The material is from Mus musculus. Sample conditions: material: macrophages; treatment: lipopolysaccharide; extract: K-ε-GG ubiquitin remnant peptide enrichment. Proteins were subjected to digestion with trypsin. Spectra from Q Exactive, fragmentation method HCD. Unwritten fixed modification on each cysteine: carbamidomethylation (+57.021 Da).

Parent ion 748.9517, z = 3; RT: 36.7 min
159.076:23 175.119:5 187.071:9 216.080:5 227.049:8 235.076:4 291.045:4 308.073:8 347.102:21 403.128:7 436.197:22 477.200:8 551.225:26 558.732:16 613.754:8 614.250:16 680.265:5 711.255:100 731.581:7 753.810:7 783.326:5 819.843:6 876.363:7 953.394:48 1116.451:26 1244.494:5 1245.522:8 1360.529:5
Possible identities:
1) GECM(+15.99)STGFDQYK(+114.04)CDCTR | 99%
Mods: oxidation on M4 and a diglycine remnant of ubiquitin on K12
Elemental formula: C87H133N27O35S4
Share of listed intensity explained: 84%
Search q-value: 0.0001
Source protein: Prostaglandin G/H synthase 2 (Ptgs2, Q05769)
Residues: 30-46
Taxon: Mus musculus
Neutral mass: 2243.833 Da
Residues the ladder does not order: G1-E2, S5-G7, F8-Q10, C15-T16
Explained peaks:
159.076 23 a2
175.119 5 y1
187.071 9 b2
216.080 5 unknown
227.049 8 unknown
235.076 4 int(M(+15.99)S)
291.045 4 unknown
308.073 8 int(CM(+15.99))
347.102 21 b3
403.128 7 unknown
436.197 22 y3
477.200 8 y6^2
551.225 26 y4
558.732 16 y7^2
613.754 8 y8-18^2
614.250 16 y8-17^2
680.265 5 unknown
711.255 100 y5
731.581 7 unknown
753.810 7 y10^2
783.326 5 unknown
819.843 6 unknown
876.363 7 y13^2
953.394 48 y6
1116.451 26 y7
1244.494 5 unknown
1245.522 8 unknown
1360.529 5 unknown